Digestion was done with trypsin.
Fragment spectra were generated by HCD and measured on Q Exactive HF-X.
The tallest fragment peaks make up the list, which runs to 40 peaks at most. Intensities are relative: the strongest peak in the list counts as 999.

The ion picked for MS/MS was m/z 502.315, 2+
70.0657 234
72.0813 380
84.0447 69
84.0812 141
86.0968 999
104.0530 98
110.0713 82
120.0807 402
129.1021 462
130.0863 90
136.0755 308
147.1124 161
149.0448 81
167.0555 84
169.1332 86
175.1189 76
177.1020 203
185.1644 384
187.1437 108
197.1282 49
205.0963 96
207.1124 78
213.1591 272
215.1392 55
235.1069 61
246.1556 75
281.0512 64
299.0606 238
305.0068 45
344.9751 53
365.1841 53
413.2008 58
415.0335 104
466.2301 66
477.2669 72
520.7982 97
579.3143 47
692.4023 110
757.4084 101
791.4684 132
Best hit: VLVLLTSMK
Confidence: 99%
Chemical formula: C46H86N10O12S; Calculated monoisotopic mass: 1002.6147 Da; Matched intensity: 57%; Cleavages seen: 6 of 8; Neutral mass: 1002.615 Da; Order not fixed by the main ion series: V1-L2, S7-M8
Marked peaks: 72.0813 (imm. V), 84.0812 (imm. K-NH3), 86.0968 (imm. L/I), 104.0530 (imm. M), 129.1021 (y1-H2O), 130.0863 (y1-NH3), 147.1124 (y1), 185.1644 (a2), 187.1437 (int LT-CO), 197.1282 (int LT-H2O), 213.1591 (b2), 215.1392 (int LT), 365.1841 (y3), 466.2301 (y4), 579.3143 (y5), 692.4023 (y6), 791.4684 (y7)